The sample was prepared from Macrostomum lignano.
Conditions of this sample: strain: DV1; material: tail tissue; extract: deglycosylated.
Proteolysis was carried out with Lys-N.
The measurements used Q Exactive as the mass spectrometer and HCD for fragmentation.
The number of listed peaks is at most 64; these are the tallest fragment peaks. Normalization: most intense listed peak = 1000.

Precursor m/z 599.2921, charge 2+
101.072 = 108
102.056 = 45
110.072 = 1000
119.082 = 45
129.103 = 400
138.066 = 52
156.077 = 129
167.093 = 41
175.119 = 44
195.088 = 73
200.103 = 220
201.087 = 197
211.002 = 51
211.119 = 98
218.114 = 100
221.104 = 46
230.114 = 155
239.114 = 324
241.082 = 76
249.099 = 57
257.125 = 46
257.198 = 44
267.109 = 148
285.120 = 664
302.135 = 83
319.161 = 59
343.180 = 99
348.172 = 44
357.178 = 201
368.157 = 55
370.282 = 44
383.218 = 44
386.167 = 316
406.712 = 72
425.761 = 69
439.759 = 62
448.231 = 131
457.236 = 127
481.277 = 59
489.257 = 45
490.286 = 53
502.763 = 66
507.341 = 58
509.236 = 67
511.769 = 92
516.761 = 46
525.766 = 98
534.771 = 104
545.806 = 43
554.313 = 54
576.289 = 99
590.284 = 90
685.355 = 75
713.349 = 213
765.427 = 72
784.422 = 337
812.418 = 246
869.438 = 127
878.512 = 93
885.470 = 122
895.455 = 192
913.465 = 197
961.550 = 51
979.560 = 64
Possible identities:
* RNFASHVTHE	high
Molecular formula: C51H76N18O16; Theoretical neutral mass: 1196.5687 Da; Mass error: +0.8 ppm; Matched intensity: 60%; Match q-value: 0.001; Cleavage: one end was not made by the enzyme; Order not shown by the fragments: R1-A4
Explained peaks:
m/z 110.07: H immonium
m/z 285.12: y2
m/z 784.42: a7
m/z 239.11: int(TH)
m/z 386.17: y3
m/z 812.42: b7
m/z 713.35: b6
m/z 357.18: b6++
m/z 913.47: b8
m/z 895.46: b8-H2O
m/z 267.11: y2-H2O
m/z 448.23: b8-H2O++
m/z 457.24: b8++
m/z 885.47: a8
m/z 576.29: b5
m/z 211.12: int(TH-CO)
m/z 525.77: b9++
m/z 590.28: p-H2O++
m/z 685.36: a6
m/z 406.71: b7++
m/z 368.16: y3-H2O
m/z 516.76: b9-H2O++
m/z 221.10: int(TH-H2O)
m/z 102.06: E immonium
m/z 489.26: b4
m/z 348.17: b6-H2O++